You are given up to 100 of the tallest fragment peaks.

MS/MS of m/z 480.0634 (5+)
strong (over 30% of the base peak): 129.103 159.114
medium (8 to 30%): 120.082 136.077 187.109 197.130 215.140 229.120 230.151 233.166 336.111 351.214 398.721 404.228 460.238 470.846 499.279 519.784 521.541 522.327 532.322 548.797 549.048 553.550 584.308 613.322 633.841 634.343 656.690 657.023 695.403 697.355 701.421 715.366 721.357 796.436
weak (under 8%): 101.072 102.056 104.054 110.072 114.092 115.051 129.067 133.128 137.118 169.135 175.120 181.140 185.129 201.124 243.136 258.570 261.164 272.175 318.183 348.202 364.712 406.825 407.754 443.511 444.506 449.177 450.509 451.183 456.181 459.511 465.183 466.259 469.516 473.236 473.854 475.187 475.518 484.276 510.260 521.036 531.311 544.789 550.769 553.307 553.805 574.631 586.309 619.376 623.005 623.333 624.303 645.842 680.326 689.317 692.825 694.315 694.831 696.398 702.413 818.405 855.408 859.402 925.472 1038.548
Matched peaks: y1 at 175.120; y3 at 404.228; y4 at 532.322; y5++ at 348.202; y6 at 796.436; y6++ at 398.721; y7 at 925.472; y8++ at 519.784; y9++ at 584.308; y10++ at 633.841; y12+++ at 499.279; y15+++ at 623.005; y16+++ at 656.690; b2 at 187.109; a2 at 159.114; int. TKQD at 473.236; immonium Q at 101.072; immonium E at 102.056; immonium Y at 136.077; y10++ 13C at 634.343; y16+++ 13C at 657.023
Interpretation: SVEITKQDTKVELETYKQTR, probability 99%
PTMs: none
Formula: C103H174N28O37
Theoretical neutral mass: 2395.2595 Da
Mass error: +8.8 ppm
Matched intensity: 35%
Bonds covered: 13 of 19
Organism: Homo sapiens
Measured neutral mass: 2395.281 Da
Order taken from the database: S1-V2, E3-I4, K6-D8, T9-K10, Q18-T19

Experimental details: Sampled organism(s): Homo sapiens. Sample conditions: extract: whole proteome; method: triplex SILAC (light/medium/heavy), basic reversed-phase fractionation, Q Exactive; silac mix: light DMSO, medium lenalidomide 1 uM, heavy lenalidomide 10 uM; fraction: 21. The protease here was trypsin. Ions fragmented via HCD.